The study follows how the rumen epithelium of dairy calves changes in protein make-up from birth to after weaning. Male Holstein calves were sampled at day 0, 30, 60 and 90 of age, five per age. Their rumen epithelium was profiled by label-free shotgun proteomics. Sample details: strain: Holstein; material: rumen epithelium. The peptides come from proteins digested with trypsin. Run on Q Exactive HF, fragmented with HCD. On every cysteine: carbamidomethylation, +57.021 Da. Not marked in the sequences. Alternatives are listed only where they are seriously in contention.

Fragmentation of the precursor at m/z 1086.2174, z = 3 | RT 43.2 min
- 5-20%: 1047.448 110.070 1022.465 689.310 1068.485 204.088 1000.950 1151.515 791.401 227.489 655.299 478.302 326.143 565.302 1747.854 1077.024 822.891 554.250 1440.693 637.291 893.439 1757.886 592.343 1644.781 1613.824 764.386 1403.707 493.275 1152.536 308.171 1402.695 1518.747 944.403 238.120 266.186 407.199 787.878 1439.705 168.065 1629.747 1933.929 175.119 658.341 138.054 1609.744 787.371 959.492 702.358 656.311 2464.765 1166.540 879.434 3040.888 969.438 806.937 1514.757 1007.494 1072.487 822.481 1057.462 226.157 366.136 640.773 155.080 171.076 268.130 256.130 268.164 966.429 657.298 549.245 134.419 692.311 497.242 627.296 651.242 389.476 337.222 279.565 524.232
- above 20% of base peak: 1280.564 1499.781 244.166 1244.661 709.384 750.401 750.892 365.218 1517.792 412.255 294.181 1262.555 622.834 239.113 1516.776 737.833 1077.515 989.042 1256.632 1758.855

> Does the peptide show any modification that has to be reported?
None.

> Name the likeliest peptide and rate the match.
ELLHVGDEEEEPPVALPSAPSTHLPAEPAPK
Certainty: 98%
Other possibilities: nothing close

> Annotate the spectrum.
y2 = 244.166, y4 = 412.255, y7 = 709.384, y8 = 822.481, y12 = 1244.661, y12 2+ = 622.834, y15 = 1499.781, y15 2+ = 750.401, y16 2+ = 806.937, y20 2+ = 989.042, b4 = 493.275, b5 = 592.343, b7 = 764.386, b8 = 893.439, b9 = 1022.465, b10 = 1151.515, b11 = 1280.564, b12 2+ = 689.310, b13 2+ = 737.833, b14 2+ = 787.371, b15 = 1644.781, b15 2+ = 822.891, b16 2+ = 879.434, y11-H2O 2+ = 565.302, b11-H2O = 1262.555, PSA-H2O internal = 238.120, TH internal = 239.113, PSA internal = 256.130, PVA internal = 268.164, PPV internal = 294.181, STH internal = 326.143, PPVA internal = 365.218, PPVAL internal = 478.302, imm(H) = 110.070, b14 2+ iso1 = 787.878

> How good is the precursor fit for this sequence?
Against the calculated m/z of 1086.2173, the error is +0.1 ppm.

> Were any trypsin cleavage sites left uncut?
There are none.

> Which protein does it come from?
Charged multivesicular body protein 4a (CHMP4A, A2VDY3), residues 176 to 206.